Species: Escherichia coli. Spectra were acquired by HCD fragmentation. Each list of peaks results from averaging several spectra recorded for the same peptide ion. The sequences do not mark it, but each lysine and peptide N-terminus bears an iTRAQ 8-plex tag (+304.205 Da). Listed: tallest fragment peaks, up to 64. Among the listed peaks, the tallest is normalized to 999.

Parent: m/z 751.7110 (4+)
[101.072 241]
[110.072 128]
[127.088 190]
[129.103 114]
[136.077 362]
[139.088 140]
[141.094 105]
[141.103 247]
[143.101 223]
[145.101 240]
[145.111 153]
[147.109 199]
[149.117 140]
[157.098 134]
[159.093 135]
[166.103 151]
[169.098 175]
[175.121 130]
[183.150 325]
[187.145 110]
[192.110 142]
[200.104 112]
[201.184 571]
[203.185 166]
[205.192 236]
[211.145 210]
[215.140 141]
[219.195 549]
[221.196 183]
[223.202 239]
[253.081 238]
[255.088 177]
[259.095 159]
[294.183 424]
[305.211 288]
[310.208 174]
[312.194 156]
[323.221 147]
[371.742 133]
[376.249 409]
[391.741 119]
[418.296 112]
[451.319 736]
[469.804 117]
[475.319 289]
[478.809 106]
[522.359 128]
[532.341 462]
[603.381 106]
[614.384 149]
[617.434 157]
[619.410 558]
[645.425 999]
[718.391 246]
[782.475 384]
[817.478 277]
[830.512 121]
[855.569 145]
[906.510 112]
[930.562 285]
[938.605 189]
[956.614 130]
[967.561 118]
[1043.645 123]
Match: AVGLPITLAQLDIKEDVPAK, 90%
Mods: only the fixed ones | Molecular formula: C116[13C]21H235N32[15N]3O38 | Explained intensity: 37%
Explained peaks: 101.072 imm. Q; 294.183 int PIT-18; 305.211 cleaved tag; 310.208 y3(2+); 312.194 int PIT; 376.249 b1; 451.319 y1; 475.319 b2; 522.359 y2; 532.341 b3; 617.434 a4; 619.410 y3; 645.425 b4; 855.569 b6; 938.605 b7-18; 956.614 b7